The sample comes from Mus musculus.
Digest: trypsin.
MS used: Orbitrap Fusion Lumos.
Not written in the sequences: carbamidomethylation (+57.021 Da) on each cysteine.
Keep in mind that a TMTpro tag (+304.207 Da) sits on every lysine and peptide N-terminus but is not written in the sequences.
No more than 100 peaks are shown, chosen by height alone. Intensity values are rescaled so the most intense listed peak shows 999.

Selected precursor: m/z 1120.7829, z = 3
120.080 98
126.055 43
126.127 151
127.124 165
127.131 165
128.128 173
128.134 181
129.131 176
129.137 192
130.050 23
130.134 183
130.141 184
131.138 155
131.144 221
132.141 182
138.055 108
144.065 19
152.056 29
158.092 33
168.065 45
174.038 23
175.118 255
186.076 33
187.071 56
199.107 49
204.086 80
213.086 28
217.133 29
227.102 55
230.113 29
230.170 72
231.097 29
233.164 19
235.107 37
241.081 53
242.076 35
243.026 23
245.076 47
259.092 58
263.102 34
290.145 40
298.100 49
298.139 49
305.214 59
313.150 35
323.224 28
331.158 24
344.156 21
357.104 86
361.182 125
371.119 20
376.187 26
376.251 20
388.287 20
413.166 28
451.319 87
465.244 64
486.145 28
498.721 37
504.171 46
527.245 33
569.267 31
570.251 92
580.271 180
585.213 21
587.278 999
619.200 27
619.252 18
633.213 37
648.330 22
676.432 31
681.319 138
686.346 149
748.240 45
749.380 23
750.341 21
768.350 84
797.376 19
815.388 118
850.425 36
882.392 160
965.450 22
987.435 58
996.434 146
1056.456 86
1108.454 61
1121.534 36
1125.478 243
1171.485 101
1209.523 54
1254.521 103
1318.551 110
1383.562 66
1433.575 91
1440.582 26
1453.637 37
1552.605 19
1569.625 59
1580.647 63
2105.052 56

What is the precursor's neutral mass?
A neutral mass of 3359.327 Da follows from (m/z − 1.00728) × 3.

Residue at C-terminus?
Arginine (R).

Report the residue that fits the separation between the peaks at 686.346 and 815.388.
With a residue mass of 129.043, glutamate (E) matches the gap of 129.042.

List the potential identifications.
CDTSNNEEEGELFDFDS(+79.97)GDEVPEADR
ID confidence: 0.99

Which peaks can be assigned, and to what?
120.08 -> immonium F, 126.13 -> reporter ion, 127.12 -> reporter ion, 127.13 -> reporter ion, 128.13 -> reporter ion, 128.13 -> reporter ion, 129.13 -> reporter ion, 129.14 -> reporter ion, 130.13 -> reporter ion, 130.14 -> reporter ion, 131.14 -> reporter ion, 131.14 -> reporter ion, 132.14 -> reporter ion, 158.09 -> y1-NH3, 175.12 -> y1, 187.07 -> EG internal, 199.11 -> PE-CO internal, 227.10 -> PE internal, 231.10 -> EE-CO internal, 235.11 -> FD-CO internal, 241.08 -> EE-H2O internal, 245.08 -> DE internal, 259.09 -> EE internal, 263.10 -> FD internal, 290.15 -> y2, 298.14 -> PEA internal, 305.21 -> tag ion, 344.16 -> y3-NH3, 361.18 -> y3, 376.19 -> LFD internal, 413.17 -> PEAD internal, 465.24 -> b1, 569.27 -> y5-H2O, 570.25 -> y5-NH3, 580.27 -> b2, 587.28 -> y5, 681.32 -> b3, 686.35 -> y6, 750.34 -> b4-H2O, 768.35 -> b4, 797.38 -> y7-H2O, 815.39 -> y7, 882.39 -> b5, 987.44 -> y9, 996.43 -> b6, 1056.46 -> y10-H3PO4, 1108.45 -> b7-NH3, 1125.48 -> b7, 1171.49 -> y11-H3PO4, 1254.52 -> b8, 1318.55 -> y12-H3PO4, 1383.56 -> b9, 1433.58 -> y13-H3PO4, 1440.58 -> b10, 1552.61 -> b11-NH3, 1569.63 -> b11, 1580.65 -> y14-H3PO4

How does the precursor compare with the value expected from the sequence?
Theory gives m/z 1120.7825; the error is then +0.3 ppm.

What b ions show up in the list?
b1, b2, b3, b4, b5, b6, b7, b8, b9, b10 and b11.

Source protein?
Rho guanine nucleotide exchange factor 10 (Arhgef10, Q8C033), residues 18 to 43.